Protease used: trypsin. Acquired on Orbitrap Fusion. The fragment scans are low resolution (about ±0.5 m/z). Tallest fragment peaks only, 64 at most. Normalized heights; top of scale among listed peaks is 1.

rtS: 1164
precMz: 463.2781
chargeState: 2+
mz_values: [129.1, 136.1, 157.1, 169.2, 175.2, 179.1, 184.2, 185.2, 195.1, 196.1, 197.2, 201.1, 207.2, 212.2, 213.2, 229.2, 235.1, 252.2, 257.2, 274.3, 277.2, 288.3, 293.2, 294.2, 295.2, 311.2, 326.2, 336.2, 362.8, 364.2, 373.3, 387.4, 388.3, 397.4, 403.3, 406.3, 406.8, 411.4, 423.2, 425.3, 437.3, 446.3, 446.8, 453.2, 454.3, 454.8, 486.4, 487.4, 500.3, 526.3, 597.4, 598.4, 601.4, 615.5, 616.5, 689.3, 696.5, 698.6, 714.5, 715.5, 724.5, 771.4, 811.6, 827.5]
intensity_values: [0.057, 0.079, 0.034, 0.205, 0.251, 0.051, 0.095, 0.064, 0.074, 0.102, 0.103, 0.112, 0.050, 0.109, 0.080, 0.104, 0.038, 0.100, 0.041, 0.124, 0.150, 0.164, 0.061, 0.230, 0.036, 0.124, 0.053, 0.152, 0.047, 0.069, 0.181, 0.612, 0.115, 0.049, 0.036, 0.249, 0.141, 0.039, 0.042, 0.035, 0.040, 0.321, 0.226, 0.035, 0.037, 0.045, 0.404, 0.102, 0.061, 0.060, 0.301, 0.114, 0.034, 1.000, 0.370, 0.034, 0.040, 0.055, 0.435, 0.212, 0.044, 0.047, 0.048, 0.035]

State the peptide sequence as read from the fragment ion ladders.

Precursor record: m/z 463.2781 | charge 2+ | neutral mass 924.542 Da.

Reading from the C-terminal end, the y series starts at water plus a proton (19.018):
y1 175.2: +156.2 = R
y2 274.3: +99.1 = V
y3 387.4: +113.1 = L/I
y4 486.4: +99.0 = V
y5 615.5: +129.1 = E
y6 714.5: +99.0 = V
y7 811.6: +97.1 = P
Mass difference, last y ion to MH+: 113.9 = N

From the N-terminus, the b series, with one proton (1.007) as its origin:
b2 212.2: +211.2 = a gap, perhaps N + P
b3 311.2: +99.0 = V

The matched peptide reads NPVEVLVR and has a calculated mass of 924.539 Da. The mass differences alone cannot distinguish L from I.

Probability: 0.99
Peak identities:
- y_1, 175.2
- y_2, 274.3
- y_3, 387.4
- y_4, 486.4
- y_5, 615.5
- y_6, 714.5
- y_7, 811.6
- y_7 2+, 406.3
- b_2, 212.2
- b_3, 311.2
- y_1-H2O, 157.1
- y_2-NH3, 257.2
- y_6-H2O, 696.5
- b_2-NH3, 195.1
- b_3-H2O, 293.2
- b_3-NH3, 294.2
- b_4-NH3, 423.2
- a_2, 184.2
- prec-H2O 2+, 454.3
- y_3 isotope, 388.3
- y_4 isotope, 487.4
- y_5 isotope, 616.5
- y_6 isotope, 715.5